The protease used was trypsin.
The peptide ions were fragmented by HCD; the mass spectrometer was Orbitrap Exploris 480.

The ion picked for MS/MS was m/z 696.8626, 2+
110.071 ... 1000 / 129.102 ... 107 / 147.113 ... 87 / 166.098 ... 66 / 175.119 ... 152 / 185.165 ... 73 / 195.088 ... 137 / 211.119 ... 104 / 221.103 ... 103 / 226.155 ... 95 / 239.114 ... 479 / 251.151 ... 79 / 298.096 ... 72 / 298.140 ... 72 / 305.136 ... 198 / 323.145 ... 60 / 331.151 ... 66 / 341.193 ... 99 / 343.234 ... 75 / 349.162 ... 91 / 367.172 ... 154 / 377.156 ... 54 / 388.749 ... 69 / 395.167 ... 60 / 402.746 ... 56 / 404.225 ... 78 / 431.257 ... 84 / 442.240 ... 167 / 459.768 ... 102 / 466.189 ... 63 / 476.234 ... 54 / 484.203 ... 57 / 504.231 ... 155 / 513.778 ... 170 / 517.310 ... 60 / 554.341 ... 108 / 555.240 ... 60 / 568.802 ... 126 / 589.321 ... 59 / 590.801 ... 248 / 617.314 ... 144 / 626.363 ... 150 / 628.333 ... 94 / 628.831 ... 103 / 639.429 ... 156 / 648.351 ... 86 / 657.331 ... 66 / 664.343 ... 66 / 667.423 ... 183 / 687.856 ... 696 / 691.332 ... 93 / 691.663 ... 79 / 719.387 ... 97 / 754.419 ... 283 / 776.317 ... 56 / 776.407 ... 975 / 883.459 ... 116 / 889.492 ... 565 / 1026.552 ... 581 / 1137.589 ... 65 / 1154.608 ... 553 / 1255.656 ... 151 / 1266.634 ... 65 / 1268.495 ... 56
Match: HTQHLGAMLTQR (confidence 0.99)
Modifications: none
Formula: C58H97N21O17S
Error: +1.0 ppm
Bond coverage: 10 of 11
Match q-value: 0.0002
Observed mass: 1391.711 Da
Specificity: one end was not made by the enzyme
Peak annotations: 110.071 is immonium H; 175.119 is y1; 211.119 is a2; 221.103 is b2-H2O; 239.114 is b2; 251.151 is int(HL); 349.162 is b3-H2O; 367.172 is b3; 404.225 is y3; 476.234 is a4; 504.231 is b4; 513.778 is y9++; 517.310 is y4; 568.802 is y10-H2O++; 589.321 is a5; 617.314 is b5; 628.333 is y11++; 628.831 is y11++ M+1; 648.351 is y5; 687.856 is precursor-H2O++; 719.387 is y6; 776.407 is y7; 889.492 is y8; 1026.552 is y9; 1137.589 is y10-NH3; 1154.608 is y10; 1255.656 is y11